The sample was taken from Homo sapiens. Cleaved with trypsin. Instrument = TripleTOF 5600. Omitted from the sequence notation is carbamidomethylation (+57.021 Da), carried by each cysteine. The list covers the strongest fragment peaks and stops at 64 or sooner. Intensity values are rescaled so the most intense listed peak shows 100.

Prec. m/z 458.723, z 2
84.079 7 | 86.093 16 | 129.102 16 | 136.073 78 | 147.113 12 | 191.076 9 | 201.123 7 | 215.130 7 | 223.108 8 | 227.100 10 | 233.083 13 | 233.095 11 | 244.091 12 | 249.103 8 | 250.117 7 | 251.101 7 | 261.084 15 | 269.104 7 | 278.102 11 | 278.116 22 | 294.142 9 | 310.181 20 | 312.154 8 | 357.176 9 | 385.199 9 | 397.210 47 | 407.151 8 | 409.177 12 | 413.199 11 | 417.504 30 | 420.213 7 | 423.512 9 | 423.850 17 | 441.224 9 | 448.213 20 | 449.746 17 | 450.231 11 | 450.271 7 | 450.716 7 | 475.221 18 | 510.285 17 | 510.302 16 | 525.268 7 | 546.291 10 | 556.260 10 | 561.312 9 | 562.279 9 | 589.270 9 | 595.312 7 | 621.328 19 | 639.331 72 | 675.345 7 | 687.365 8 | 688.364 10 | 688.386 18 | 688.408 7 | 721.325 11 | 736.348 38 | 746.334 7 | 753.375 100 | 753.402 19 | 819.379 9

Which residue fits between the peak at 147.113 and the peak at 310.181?
The gap equals 163.068 and corresponds to tyrosine (Y), which has a residue mass of 163.063.

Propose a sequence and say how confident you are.
YNELSYK
Chance of being right: 0.99

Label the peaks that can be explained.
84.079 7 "immonium K-NH3" | 86.093 16 "unassigned" | 129.102 16 "y1-H2O" | 136.073 78 "immonium Y" | 147.113 12 "y1" | 191.076 9 "unassigned" | 201.123 7 "int LS" | 215.130 7 "unassigned" | 223.108 8 "int SY-CO" | 227.100 10 "unassigned" | 233.083 13 "unassigned" | 233.095 11 "unassigned" | 244.091 12 "int NE" | 249.103 8 "unassigned" | 250.117 7 "a2" | 251.101 7 "int SY" | 261.084 15 "b2-NH3" | 269.104 7 "unassigned" | 278.102 11 "unassigned" | 278.116 22 "b2" | 294.142 9 "unassigned" | 310.181 20 "y2" | 312.154 8 "unassigned" | 357.176 9 "int NEL" | 385.199 9 "unassigned" | 397.210 47 "y3" | 407.151 8 "b3" | 409.177 12 "unassigned" | 413.199 11 "unassigned" | 417.504 30 "unassigned" | 420.213 7 "unassigned" | 423.512 9 "unassigned" | 423.850 17 "unassigned" | 441.224 9 "unassigned" | 448.213 20 "unassigned" | 449.746 17 "unassigned" | 450.231 11 "unassigned" | 450.271 7 "unassigned" | 450.716 7 "unassigned" | 475.221 18 "unassigned" | 510.285 17 "y4" | 510.302 16 "unassigned" | 525.268 7 "unassigned" | 546.291 10 "unassigned" | 556.260 10 "unassigned" | 561.312 9 "unassigned" | 562.279 9 "unassigned" | 589.270 9 "b5-H2O" | 595.312 7 "unassigned" | 621.328 19 "y5-H2O" | 639.331 72 "y5" | 675.345 7 "unassigned" | 687.365 8 "unassigned" | 688.364 10 "unassigned" | 688.386 18 "unassigned" | 688.408 7 "unassigned" | 721.325 11 "unassigned" | 736.348 38 "y6-NH3" | 746.334 7 "unassigned" | 753.375 100 "y6" | 753.402 19 "unassigned" | 819.379 9 "unassigned"

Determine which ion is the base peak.
The ion y6 accounts for m/z 753.375: the last 6 residues (NELSYK), charge 1+.

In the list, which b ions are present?
b2 and b3.